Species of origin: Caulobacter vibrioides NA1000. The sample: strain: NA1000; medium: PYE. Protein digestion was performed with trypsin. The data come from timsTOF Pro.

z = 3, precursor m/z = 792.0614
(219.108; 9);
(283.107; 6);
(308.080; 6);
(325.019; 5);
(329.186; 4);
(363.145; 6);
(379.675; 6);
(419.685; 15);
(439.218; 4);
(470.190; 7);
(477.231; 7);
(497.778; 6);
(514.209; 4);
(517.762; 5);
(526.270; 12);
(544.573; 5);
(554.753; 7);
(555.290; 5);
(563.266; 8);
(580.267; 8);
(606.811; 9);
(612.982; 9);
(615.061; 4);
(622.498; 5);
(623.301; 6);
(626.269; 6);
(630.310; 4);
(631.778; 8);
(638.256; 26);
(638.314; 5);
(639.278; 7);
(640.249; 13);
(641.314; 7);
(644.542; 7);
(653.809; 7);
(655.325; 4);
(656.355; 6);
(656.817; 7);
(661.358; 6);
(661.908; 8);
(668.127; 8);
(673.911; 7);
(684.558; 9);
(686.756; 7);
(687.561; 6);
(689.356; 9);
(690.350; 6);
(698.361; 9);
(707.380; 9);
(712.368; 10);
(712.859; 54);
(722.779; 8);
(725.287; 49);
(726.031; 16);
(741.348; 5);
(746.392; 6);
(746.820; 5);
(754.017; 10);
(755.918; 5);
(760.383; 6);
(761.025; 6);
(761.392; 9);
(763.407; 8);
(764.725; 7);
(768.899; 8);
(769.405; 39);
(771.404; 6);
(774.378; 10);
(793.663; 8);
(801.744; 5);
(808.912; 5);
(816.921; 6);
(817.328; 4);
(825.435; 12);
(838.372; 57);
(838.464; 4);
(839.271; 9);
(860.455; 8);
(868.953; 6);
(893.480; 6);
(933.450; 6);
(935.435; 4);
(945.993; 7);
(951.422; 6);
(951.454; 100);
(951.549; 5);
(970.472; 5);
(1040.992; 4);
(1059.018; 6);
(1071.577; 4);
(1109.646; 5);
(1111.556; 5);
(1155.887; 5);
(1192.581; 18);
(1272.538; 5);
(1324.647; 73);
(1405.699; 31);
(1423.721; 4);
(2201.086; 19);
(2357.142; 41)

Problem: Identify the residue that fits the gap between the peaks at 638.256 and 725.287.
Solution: Gap: 87.031 | Match: serine (S) | Residue mass: 87.032

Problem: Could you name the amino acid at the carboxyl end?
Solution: R, that is, arginine.

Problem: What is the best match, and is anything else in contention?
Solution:
1) ISQIHQSVTDTNVILSM[Oxidation]DNSR (near certain, 99%)

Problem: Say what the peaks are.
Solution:
- b3, 329.19
- y6²⁺, 363.15
- y7²⁺, 419.69
- b9²⁺, 497.78
- b10²⁺, 555.29
- y5, 638.26
- b6-NH3, 690.35
- b6, 707.38
- b13²⁺, 712.37
- y6, 725.29
- y13²⁺, 741.35
- b14-NH3²⁺, 760.38
- b14²⁺, 768.90
- y7-CH4SO, 774.38
- b15-NH3²⁺, 816.92
- b15²⁺, 825.44
- y7, 838.37
- b16-NH3²⁺, 860.46
- b16²⁺, 868.95
- b8, 893.48
- y8-H2O, 933.45
- y8, 951.45
- b11-H2O, 1192.58
- b12, 1324.65
- b13-H2O, 1405.70
- b13, 1423.72

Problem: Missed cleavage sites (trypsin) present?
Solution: No, none.

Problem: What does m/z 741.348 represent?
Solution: m/z 741.348, ion y13²⁺, the last 13 residues (TDTNVILSMDNSR), charge 2+.

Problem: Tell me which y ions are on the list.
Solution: y5, y6, y7, y8 and y13.